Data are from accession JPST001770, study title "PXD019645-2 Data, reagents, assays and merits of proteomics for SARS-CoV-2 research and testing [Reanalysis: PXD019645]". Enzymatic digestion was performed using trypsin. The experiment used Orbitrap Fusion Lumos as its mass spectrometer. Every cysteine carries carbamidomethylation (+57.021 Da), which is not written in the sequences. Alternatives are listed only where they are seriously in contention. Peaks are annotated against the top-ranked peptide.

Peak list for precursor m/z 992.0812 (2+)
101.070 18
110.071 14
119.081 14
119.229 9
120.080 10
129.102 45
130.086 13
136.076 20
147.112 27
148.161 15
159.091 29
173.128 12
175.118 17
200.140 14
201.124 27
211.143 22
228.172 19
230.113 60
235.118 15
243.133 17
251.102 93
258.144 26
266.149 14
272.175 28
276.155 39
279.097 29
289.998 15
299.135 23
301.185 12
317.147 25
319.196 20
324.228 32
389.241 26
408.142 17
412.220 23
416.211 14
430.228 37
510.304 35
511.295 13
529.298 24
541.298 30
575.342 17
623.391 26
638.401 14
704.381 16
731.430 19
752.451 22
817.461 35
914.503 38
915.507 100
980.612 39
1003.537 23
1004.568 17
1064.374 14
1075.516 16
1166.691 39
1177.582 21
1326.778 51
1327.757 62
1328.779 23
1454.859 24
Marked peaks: 147.112 y1 +K, 276.155 y2 +E, 389.241 y3 +I, 575.342 y5 +SV, 704.381 y6 +E, 817.461 y7 +I, 1003.537 y8 +W, 1326.778 y11 +PLI, 1454.859 y12 +K, 201.124 b2 +LS, 430.228 b4 +TQ, 529.298 b5 +V, 980.612 b9, 1166.691 b10 +W, 129.102 y1-H2O, 130.086 y1-NH3, 258.144 y2-H2O, 412.220 b4-H2O, 511.295 b5-H2O, 173.128 a2, 299.135 int. STQ-H2O, 317.147 int. STQ, 324.228 int. PLI, 416.211 int. STQV, 510.304 int. PLIW, 623.391 int. PLIWI, 101.070 imm Q, 159.091 imm W
Sequence: LSTQVKPLIWIESVIEK (99%)
Molecular formula: C93H155N21O26; Precursor mass error: +1.3 ppm; Share of listed intensity explained: 47%